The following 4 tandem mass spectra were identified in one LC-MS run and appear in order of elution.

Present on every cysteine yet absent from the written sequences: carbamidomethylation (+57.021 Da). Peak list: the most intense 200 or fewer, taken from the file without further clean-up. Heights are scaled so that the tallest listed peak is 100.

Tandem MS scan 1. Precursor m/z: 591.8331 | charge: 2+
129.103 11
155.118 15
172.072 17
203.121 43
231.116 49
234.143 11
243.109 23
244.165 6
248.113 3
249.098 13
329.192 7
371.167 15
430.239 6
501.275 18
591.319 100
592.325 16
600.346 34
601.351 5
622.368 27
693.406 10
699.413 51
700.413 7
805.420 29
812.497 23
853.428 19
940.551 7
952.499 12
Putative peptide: NGAQIVVATPGR
Certainty: 99%
Error: -0.0 ppm | Source protein: ATP-dependent RNA helicase DeaD (deaD, Q88LR1) | Order not shown by the fragments: N1-G2, P10-R12
Peak labels: b2 at 172.072 | b3 at 243.109 | y3 at 329.192 | b4 at 371.167 | y4 at 430.239 | y5 at 501.275 | y6 at 600.346 | y6 13C at 601.351 | y7 at 699.413 | y7 13C at 700.413 | y8 at 812.497 | y9 at 940.551

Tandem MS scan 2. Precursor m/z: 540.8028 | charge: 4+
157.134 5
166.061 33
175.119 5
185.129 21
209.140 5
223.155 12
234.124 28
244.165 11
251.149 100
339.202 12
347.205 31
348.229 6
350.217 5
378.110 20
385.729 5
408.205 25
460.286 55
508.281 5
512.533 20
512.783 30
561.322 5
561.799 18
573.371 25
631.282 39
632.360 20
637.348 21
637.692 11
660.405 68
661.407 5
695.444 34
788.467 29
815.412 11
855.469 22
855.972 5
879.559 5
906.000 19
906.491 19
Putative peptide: IHVTDTILRDAHQSLLATR
Certainty: 99%
Error: +0.5 ppm | Source protein: Pyruvate carboxylase subunit B (pycB, Q88C37) | Order not shown by the fragments: D5-H12, A17-T18
Peak labels: int(LA-CO) at 157.134 | y1 at 175.119 | int(LA) at 185.129 | a2 at 223.155 | b2 at 251.149 | y3 at 347.205 | b3 at 350.217 | y7-H2O^2 at 385.729 | y4 at 460.286 | y18^4 at 512.533 | y18^4 13C at 512.783 | y5 at 573.371 | y17^3 at 637.348 | y6 at 660.405 | y6 13C at 661.407 | y7 at 788.467 | y15^2 at 855.469 | y15^2 13C at 855.972 | y16^2 at 906.000

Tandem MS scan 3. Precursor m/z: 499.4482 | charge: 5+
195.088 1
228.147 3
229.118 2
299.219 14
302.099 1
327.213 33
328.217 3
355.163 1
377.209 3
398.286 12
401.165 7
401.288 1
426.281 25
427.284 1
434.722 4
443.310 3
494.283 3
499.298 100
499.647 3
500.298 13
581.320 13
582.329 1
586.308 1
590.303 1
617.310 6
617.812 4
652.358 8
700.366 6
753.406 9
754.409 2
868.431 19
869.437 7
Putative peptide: RAVVCNIGHFDNEIDTAFMRK
Certainty: 90%
Error: -0.3 ppm | Source protein: Adenosylhomocysteinase (ahcY, A5WA09) | Order not shown by the fragments: R1-A2, I7-I14, F18-K21
Peak labels: int(GH) at 195.088 | b2 at 228.147 | int(ID) at 229.118 | a3 at 299.219 | b3 at 327.213 | b3 13C at 328.217 | y6^2 at 377.209 | a4 at 398.286 | b4 at 426.281 | b4 13C at 427.284 | y7^2 at 434.722 | y4 at 581.320 | b5 at 586.308 | y5 at 652.358 | b6 at 700.366 | y6 at 753.406 | y6 13C at 754.409 | y7 at 868.431 | y7 13C at 869.437

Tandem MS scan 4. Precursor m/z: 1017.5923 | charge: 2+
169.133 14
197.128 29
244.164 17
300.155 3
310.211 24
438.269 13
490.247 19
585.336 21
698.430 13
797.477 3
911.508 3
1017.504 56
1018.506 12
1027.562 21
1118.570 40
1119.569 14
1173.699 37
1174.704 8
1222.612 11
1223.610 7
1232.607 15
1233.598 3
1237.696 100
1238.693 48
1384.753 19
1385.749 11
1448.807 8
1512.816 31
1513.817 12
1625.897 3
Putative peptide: LVPVLGAFPLPVEVIPM(+15.99)AR
Certainty: 90%
Error: -2.3 ppm | Source protein: Ribose-5-phosphate isomerase A (rpiA, Q88CN0) | Order not shown by the fragments: L1-V2, G6-A7, P9-L10, P11-I15, P16-R19
Peak labels: int(VP-CO) at 169.133 | int(VP) at 197.128 | b3 at 310.211 | int(PVLGA) at 438.269 | y4 at 490.247 | int(PVLGAF) at 585.336 | b8 at 797.477 | y17^2 at 911.508 | y9 at 1027.562 | y11-CH4SO at 1173.699 | y11-CH4SO 13C at 1174.704 | y11 at 1237.696 | y11 13C at 1238.693 | y12 at 1384.753 | y12 13C at 1385.749 | y14 at 1512.816 | y14 13C at 1513.817 | y15 at 1625.897

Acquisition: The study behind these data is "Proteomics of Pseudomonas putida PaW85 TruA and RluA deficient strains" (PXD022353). The sample was taken from Pseudomonas putida KT2440. The sample: strain: PaW85 (KT2440 isogenic); material: whole cells; genotype: rluA deletion; medium: M9 glucose + casamino acids; time: mid-log phase. The sample was digested using trypsin. Instrument: LTQ Orbitrap XL.